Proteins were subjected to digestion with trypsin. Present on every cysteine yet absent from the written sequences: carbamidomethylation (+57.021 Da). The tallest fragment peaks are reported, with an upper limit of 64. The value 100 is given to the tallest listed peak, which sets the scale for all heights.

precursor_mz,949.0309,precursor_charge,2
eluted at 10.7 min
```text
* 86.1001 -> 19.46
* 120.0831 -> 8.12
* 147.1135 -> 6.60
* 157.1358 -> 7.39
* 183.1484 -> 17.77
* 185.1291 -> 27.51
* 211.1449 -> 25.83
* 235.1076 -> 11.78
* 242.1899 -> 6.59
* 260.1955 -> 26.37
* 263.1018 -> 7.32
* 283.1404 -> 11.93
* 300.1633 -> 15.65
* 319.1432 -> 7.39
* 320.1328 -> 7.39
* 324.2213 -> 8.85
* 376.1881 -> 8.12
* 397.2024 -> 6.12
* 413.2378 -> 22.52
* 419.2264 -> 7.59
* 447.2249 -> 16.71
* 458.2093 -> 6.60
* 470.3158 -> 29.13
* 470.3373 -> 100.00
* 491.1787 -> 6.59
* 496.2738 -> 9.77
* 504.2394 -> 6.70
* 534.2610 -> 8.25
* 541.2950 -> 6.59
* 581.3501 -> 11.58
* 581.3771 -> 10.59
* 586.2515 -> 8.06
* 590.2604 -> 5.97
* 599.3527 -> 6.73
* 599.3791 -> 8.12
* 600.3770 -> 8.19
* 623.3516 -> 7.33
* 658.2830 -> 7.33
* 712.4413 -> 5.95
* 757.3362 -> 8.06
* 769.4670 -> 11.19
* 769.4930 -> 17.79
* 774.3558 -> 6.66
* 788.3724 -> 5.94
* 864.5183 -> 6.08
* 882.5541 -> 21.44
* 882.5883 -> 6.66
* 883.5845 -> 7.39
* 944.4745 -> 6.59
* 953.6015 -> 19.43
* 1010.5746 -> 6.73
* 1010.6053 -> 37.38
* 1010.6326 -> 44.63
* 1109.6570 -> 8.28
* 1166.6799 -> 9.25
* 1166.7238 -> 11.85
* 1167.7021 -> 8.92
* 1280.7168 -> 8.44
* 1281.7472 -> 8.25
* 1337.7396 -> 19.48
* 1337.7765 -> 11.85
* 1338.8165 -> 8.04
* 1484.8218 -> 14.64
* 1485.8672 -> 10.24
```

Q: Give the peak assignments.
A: 147.11: y1 +K | 260.20: y2 +L | 470.34: y4 +PI | 599.38: y5 +E | 769.49: y7 +GL | 882.55: y8 +L | 953.60: y9 +A | 1010.63: y10 +G | 1166.72: y12 +GV | 1337.78: y14 +GN | 1484.82: y15 +F | 185.13: b2 +IA | 413.24: b4 +LD | 944.47: b10 | 581.38: y5-H2O | 1280.72: b14-H2O | 157.14: a2 | 183.15: PI-CO internal | 211.14: PI internal | 235.11: DF-CO internal | 263.10: DF internal | 319.14: FGN internal | 376.19: LDF internal | 447.22: ALDF internal | 120.08: F immonium

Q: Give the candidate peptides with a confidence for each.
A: IALDFGNGVGALGLEPILK
Confidence in the match: 99%
Not ruled out: none close

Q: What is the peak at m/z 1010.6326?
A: Identity of m/z 1010.6326: y10 - the last 10 residues (GALGLEPILK), charge 1+.

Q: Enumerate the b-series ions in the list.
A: b2, b4 and b10.